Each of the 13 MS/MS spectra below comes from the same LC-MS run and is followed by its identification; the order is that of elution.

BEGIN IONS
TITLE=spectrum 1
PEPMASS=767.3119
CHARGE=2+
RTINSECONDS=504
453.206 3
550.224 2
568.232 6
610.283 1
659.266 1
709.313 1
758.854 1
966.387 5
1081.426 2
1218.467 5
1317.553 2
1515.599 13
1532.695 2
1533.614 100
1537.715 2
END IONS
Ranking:
#1 ESVHDPC(cam)PYC(cam)GGR | 90%
Calculated mass: 1532.6136 Da
Precursor error: -2.9 ppm
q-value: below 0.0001
Precursor neutral mass: 1532.609 Da
Residues the ladder does not order: E1-S2, P6-C7, P8-R13
Peak identities: b(4)+ (453.206) | b(5)-H2O+ (550.224) | b(5)+ (568.232) | y(11)++ (659.266) | y(6)+ (709.313) | y(8)+ (966.387) | y(9)+ (1081.426) | y(10)+ (1218.467) | y(11)+ (1317.553) | p+ (1533.614)

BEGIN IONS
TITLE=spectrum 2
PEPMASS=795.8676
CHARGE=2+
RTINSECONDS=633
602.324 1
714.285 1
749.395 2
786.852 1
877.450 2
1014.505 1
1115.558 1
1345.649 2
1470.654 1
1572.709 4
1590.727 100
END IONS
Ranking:
#1 MNTETHQFQAEVR | 90%
Calculated mass: 1589.7256 Da
Precursor error: -3.1 ppm
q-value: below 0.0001
Precursor neutral mass: 1589.721 Da
Residues the ladder does not order: M1-N2, T3-E4, Q9-R13
Peak identities: y(5)+ (602.324) | b(6)+ (714.285) | y(6)+ (749.395) | y(7)+ (877.450) | y(8)+ (1014.505) | y(9)+ (1115.558) | y(11)+ (1345.649) | p+ (1590.727)

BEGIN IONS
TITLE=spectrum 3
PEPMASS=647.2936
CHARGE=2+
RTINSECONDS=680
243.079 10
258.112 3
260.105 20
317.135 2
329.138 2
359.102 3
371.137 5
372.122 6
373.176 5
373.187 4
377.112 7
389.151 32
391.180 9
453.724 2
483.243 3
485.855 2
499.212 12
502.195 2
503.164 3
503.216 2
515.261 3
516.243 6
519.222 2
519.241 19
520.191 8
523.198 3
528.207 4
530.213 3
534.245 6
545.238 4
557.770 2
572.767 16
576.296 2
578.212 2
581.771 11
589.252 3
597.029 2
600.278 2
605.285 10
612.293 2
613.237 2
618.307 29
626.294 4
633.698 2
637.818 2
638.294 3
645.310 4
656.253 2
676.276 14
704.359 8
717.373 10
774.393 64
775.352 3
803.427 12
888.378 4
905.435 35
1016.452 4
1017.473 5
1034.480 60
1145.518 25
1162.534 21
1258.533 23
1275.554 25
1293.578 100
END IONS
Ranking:
#1 MQEMGVVQEDK | 99%
Calculated mass: 1292.5741 Da
Precursor error: -1.1 ppm
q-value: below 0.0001
Precursor neutral mass: 1292.573 Da
Residues the ladder does not order: E9-K11
Peak identities: b(2)-NH3+ (243.079) | b(2)+ (260.105) | b(3)-H2O+ (371.137) | b(3)-NH3+ (372.122) | b(3)+ (389.151) | y(3)+ (391.180) | b(4)-NH3+ (503.164) | y(4)+ (519.241) | b(4)+ (520.191) | y(10)-H2O++ (572.767) | y(10)++ (581.771) | y(5)+ (618.307) | p-H2O++ (638.294) | b(6)+ (676.276) | y(6)+ (717.373) | y(7)+ (774.393) | b(7)+ (775.352) | y(8)+ (905.435) | y(9)+ (1034.480) | y(10)-NH3+ (1145.518) | y(10)+ (1162.534) | p+ (1293.578)

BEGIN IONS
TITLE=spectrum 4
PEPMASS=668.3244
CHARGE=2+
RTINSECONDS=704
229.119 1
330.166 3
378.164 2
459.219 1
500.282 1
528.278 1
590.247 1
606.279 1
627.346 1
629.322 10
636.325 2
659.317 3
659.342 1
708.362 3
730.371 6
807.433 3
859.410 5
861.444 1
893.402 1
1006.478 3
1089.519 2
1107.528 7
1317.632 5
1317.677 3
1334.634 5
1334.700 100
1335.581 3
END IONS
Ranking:
#1 VETFETPQDAAK | 90%
Calculated mass: 1334.6354 Da
Precursor error: -0.9 ppm
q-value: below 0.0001
Precursor neutral mass: 1334.634 Da
Residues the ladder does not order: V1-E2, P7-K12
Peak identities: b(2)+ (229.119) | b(3)+ (330.166) | internal ETF (378.164) | b(4)-H2O+ (459.219) | b(5)+ (606.279) | y(6)+ (629.322) | p-H2O++ (659.317) | y(7)+ (730.371) | y(8)+ (859.410) | y(9)+ (1006.478) | y(10)-H2O+ (1089.519) | y(10)+ (1107.528)
Likely interfering peptide: KGENVVAAEVYR (2+, m/z 667.85): b(5)+ (528.278) | b(6)+ (627.346) | y(6)+ (708.362) | y(7)+ (807.433)

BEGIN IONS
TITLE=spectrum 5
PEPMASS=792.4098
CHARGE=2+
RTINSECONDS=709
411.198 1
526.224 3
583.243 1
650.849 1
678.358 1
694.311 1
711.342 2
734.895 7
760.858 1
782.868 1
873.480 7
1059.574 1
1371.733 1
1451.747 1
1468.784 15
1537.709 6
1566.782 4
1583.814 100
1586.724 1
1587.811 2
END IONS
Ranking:
#1 DPANQGKPVPEYIR | 90%
Calculated mass: 1582.8104 Da
Precursor error: -3.3 ppm
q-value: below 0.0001
Precursor neutral mass: 1582.805 Da
Residues the ladder does not order: N4-Q5, P8-R14
Peak identities: internal PANQ (411.198) | b(5)+ (526.224) | b(6)+ (583.243) | y(11)++ (650.849) | b(7)-NH3+ (694.311) | b(7)+ (711.342) | y(13)++ (734.895) | y(7)+ (873.480) | y(12)+ (1371.733) | y(13)-NH3+ (1451.747) | y(13)+ (1468.784) | p+ (1583.814)

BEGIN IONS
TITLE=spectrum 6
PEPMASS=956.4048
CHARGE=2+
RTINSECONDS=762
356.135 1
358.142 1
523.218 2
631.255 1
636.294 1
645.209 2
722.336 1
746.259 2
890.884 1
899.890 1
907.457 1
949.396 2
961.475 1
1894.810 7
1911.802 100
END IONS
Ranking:
#1 MHSC(cam)ETMGAATVIC(cam)TDK | 85%
Calculated mass: 1910.7995 Da
Precursor error: -2.3 ppm
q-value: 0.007
Precursor neutral mass: 1910.795 Da
Residues the ladder does not order: H2-S3, C4-E5, M7-A9, A10-V12, C14-K17
Peak identities: b(3)+ (356.135) | y(4)+ (523.218) | y(5)+ (636.294) | b(5)+ (645.209) | b(6)+ (746.259) | y(16)++ (890.884) | y(8)+ (907.457) | y(9)-NH3+ (961.475) | p+ (1911.802)

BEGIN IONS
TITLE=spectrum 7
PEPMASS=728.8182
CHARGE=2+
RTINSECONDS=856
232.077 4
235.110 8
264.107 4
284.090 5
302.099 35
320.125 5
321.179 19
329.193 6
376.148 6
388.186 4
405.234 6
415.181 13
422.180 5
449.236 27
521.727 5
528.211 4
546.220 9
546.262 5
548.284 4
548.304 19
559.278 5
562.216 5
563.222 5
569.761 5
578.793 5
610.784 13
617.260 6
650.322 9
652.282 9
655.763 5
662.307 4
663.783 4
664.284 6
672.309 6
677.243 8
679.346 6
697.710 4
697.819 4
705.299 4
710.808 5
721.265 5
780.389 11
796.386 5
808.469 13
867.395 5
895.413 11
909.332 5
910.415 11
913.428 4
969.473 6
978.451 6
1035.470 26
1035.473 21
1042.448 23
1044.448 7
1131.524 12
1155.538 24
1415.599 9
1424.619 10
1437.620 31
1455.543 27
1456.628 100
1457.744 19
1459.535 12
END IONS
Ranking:
#1 DGEIM(ox)DTMVGASSK | 99%
Calculated mass: 1455.6221 Da
Precursor error: -0.2 ppm
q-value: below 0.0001
Precursor neutral mass: 1455.622 Da
Residues the ladder does not order: D1-E3, G10-A11, S12-K14
Peak identities: b(3)-H2O+ (284.090) | b(3)+ (302.099) | y(3)+ (321.179) | b(4)+ (415.181) | y(5)+ (449.236) | y(10)++ (521.727) | y(6)+ (548.304) | b(5)+ (562.216) | y(11)-NH3++ (569.761) | y(7)-NH3+ (662.307) | b(6)+ (677.243) | y(7)+ (679.346) | y(8)+ (780.389) | y(9)+ (895.413) | b(8)+ (909.332) | y(10)-CH4SO+ (978.451) | y(10)+ (1042.448) | y(11)+ (1155.538) | p+ (1456.628)

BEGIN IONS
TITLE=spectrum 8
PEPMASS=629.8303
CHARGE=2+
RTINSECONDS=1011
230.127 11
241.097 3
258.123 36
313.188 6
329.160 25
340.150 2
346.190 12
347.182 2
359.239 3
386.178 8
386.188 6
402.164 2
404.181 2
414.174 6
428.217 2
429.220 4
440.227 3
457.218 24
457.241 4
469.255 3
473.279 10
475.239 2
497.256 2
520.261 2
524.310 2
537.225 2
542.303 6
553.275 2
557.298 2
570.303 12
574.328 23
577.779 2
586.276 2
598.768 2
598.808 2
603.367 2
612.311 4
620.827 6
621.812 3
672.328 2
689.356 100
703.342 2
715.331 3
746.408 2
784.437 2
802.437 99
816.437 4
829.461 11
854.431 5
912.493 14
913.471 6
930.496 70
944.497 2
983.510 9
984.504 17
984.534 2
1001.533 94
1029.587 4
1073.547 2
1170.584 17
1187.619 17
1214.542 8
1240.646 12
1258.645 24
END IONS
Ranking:
#1 AWAQIDTNALR | 99%
Calculated mass: 1257.6466 Da
Precursor error: -0.4 ppm
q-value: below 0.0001
Precursor neutral mass: 1257.646 Da
Residues the ladder does not order: A9-R11
Peak identities: a(2)+ (230.127) | b(2)+ (258.123) | internal AQI (313.188) | b(3)+ (329.160) | y(3)+ (359.239) | internal WAQ (386.178) | internal DTNA (402.164) | a(4)+ (429.220) | b(4)+ (457.218) | y(8)-NH3++ (457.241) | y(4)+ (473.279) | a(5)+ (542.303) | b(5)-NH3+ (553.275) | y(5)-NH3+ (557.298) | b(5)+ (570.303) | y(5)+ (574.328) | p-H2O++ (620.827) | y(6)-NH3+ (672.328) | y(6)+ (689.356) | y(7)+ (802.437) | y(8)-H2O+ (912.493) | y(8)-NH3+ (913.471) | y(8)+ (930.496) | y(9)-NH3+ (984.504) | y(9)+ (1001.533) | y(10)-NH3+ (1170.584) | y(10)+ (1187.619) | p+ (1258.645)

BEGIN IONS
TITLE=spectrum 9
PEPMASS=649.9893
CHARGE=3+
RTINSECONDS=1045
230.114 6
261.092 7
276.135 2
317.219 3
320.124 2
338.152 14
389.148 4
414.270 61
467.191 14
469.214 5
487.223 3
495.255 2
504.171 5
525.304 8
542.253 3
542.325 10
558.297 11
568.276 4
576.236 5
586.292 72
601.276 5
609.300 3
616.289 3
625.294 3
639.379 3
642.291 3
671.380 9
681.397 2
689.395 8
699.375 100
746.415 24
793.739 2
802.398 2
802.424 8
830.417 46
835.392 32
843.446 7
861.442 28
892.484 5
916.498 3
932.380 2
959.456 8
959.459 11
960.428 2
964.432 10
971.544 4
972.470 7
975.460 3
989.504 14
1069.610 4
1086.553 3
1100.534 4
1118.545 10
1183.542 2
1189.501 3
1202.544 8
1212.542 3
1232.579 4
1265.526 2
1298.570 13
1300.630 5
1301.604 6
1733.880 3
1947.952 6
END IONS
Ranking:
#1 RGDASVLMEQDGFQPLGK | 99%
Calculated mass: 1946.9520 Da
Precursor error: -3.0 ppm
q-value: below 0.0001
Precursor neutral mass: 1946.946 Da
Residues the ladder does not order: R1-S5, L16-K18
Peak identities: internal ME (261.092) | internal FQ (276.135) | y(3)+ (317.219) | internal DGF (320.124) | internal MEQ (389.148) | y(4)+ (414.270) | b(5)-H2O+ (469.214) | b(5)+ (487.223) | y(9)++ (495.255) | internal MEQD (504.171) | y(5)-NH3+ (525.304) | y(5)+ (542.325) | a(6)+ (558.297) | b(6)-H2O+ (568.276) | b(6)+ (586.292) | y(11)-H2O++ (616.289) | y(11)++ (625.294) | a(7)+ (671.380) | y(6)+ (689.395) | b(7)+ (699.375) | y(7)+ (746.415) | a(8)+ (802.424) | b(8)+ (830.417) | y(8)+ (861.442) | b(9)+ (959.459) | y(9)-NH3+ (972.470) | y(9)+ (989.504) | y(10)-H2O+ (1100.534) | y(10)+ (1118.545) | b(11)+ (1202.544) | p+ (1947.952)

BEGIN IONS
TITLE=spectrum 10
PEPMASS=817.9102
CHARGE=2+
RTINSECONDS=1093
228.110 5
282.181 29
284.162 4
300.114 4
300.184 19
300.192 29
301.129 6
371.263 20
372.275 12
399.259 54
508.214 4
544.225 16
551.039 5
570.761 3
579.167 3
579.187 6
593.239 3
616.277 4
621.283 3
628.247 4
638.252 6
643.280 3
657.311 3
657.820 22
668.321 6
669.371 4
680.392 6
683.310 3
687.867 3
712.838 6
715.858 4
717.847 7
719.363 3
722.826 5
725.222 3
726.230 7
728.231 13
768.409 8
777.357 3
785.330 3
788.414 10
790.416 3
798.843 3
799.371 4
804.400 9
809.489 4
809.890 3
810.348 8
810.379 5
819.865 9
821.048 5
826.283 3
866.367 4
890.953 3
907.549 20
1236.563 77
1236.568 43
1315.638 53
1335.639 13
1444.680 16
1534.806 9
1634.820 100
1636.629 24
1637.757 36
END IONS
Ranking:
#1 VTVVPDGYAINEAMR | 90%
Calculated mass: 1633.8134 Da
Precursor error: -4.6 ppm
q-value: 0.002
Precursor neutral mass: 1633.806 Da
Residues the ladder does not order: V1-T2, P5-Y8, A9-R15
Peak identities: b(3)-H2O+ (282.181) | b(3)+ (300.192) | a(4)+ (371.263) | b(4)+ (399.259) | y(12)++ (668.321) | y(13)++ (717.847) | y(7)+ (804.400) | y(11)+ (1236.568) | y(12)+ (1335.639) | p+ (1634.820)

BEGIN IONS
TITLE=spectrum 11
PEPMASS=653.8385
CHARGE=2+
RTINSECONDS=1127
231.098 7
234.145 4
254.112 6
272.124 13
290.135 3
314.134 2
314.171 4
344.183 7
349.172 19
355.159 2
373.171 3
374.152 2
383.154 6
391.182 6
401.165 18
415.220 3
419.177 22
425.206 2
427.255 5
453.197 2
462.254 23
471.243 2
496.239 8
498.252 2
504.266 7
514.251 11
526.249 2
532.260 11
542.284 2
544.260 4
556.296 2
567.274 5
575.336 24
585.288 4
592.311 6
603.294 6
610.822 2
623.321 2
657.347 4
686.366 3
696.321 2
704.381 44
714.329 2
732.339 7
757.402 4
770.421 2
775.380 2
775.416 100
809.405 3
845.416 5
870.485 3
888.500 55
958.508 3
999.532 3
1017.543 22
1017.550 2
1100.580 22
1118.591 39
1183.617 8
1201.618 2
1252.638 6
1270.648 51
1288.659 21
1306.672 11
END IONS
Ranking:
#1 STTELAELIDSK | 99%
Calculated mass: 1305.6664 Da
Precursor error: -3.0 ppm
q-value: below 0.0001
Precursor neutral mass: 1305.662 Da
Residues the ladder does not order: S1-T2, S11-K12
Peak identities: internal TE (231.098) | y(2)+ (234.145) | b(3)-H2O+ (272.124) | b(3)+ (290.135) | internal ELA (314.171) | y(6)-NH3++ (344.183) | y(3)+ (349.172) | a(4)+ (391.182) | b(4)-H2O+ (401.165) | internal TELA (415.220) | b(4)+ (419.177) | internal LAEL (427.255) | y(4)+ (462.254) | internal ELID (471.243) | a(5)+ (504.266) | b(5)-H2O+ (514.251) | b(5)+ (532.260) | y(5)+ (575.336) | b(6)-H2O+ (585.288) | b(6)+ (603.294) | y(6)-H2O+ (686.366) | y(6)+ (704.381) | b(7)-H2O+ (714.329) | b(7)+ (732.339) | y(7)-H2O+ (757.402) | y(7)+ (775.416) | b(8)+ (845.416) | y(8)-H2O+ (870.485) | y(8)+ (888.500) | b(9)+ (958.508) | y(9)-H2O+ (999.532) | y(9)+ (1017.543) | y(10)-H2O+ (1100.580) | y(10)+ (1118.591) | y(11)-H2O+ (1201.618) | p+ (1306.672)

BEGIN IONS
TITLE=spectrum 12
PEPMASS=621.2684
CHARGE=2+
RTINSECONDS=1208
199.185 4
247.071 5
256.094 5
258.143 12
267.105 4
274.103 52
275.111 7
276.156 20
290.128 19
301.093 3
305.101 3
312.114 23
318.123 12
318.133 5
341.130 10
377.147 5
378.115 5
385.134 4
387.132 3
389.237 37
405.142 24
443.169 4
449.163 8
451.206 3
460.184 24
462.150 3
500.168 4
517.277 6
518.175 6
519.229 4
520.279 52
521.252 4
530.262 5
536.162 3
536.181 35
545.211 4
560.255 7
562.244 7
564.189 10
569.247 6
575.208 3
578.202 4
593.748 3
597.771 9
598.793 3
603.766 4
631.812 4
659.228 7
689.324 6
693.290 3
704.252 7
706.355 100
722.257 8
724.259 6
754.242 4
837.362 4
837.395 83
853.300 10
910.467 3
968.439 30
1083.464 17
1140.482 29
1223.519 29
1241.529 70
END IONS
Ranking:
#1 TGDMMWMIEK | 99%
Calculated mass: 1240.5290 Da
Precursor error: -5.5 ppm
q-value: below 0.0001
Precursor neutral mass: 1240.522 Da
Residues the ladder does not order: E9-K10
Peak identities: b(3)-H2O+ (256.094) | y(2)-H2O+ (258.143) | b(3)+ (274.103) | y(2)+ (276.156) | internal MW-CO (290.128) | internal MW (318.123) | a(4)+ (377.147) | internal DMM (378.115) | b(4)-H2O+ (387.132) | y(3)+ (389.237) | b(4)+ (405.142) | internal MMW (449.163) | b(5)-H2O+ (518.175) | y(4)+ (520.279) | b(5)+ (536.181) | internal DMMW (564.189) | y(5)-NH3+ (689.324) | b(6)-H2O+ (704.252) | y(5)+ (706.355) | b(6)+ (722.257) | y(6)+ (837.395) | b(7)+ (853.300) | y(7)+ (968.439) | y(8)+ (1083.464) | y(9)+ (1140.482) | p+ (1241.529)

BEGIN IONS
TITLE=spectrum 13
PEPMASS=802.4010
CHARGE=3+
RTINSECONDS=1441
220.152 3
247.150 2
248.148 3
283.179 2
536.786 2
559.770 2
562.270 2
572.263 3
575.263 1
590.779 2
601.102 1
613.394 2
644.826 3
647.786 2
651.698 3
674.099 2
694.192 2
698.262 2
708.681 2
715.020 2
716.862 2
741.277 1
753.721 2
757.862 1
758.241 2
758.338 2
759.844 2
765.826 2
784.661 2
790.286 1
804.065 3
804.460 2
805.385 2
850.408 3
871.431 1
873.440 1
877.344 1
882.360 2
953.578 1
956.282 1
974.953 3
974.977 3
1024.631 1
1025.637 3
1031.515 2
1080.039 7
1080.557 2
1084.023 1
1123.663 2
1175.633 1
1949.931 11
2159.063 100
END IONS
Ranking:
#1 FVPITMEWLTDGEDTGLAPGKK | 90%
Calculated mass: 2404.1984 Da
Precursor error: -7.2 ppm
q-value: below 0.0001
Precursor neutral mass: 2404.181 Da
Residues the ladder does not order: F1-V2, T5-L9, T10-D11, G12-G16, L17-K22
Peak identities: internal PGK (283.179) | y(11)++ (536.786) | y(6)+ (613.394) | y(13)++ (644.826) | y(16)-NH3++ (850.408) | y(18)++ (974.977) | y(19)++ (1031.515) | y(20)++ (1080.039) | y(20)+ (2159.063)

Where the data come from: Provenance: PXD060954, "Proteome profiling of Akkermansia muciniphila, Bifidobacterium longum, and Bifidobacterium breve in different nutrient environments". This sample is of Akkermansia muciniphila ATCC BAA-835 origin. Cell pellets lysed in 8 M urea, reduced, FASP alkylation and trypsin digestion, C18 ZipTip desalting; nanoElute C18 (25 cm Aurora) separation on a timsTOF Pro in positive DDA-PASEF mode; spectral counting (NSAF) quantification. The sample: strain: ATCC BAA-835; treatment: monoculture; medium: BHI base medium; material: cell pellet; time: 24 h. Proteins were subjected to digestion with trypsin. Spectra were acquired on timsTOF Pro.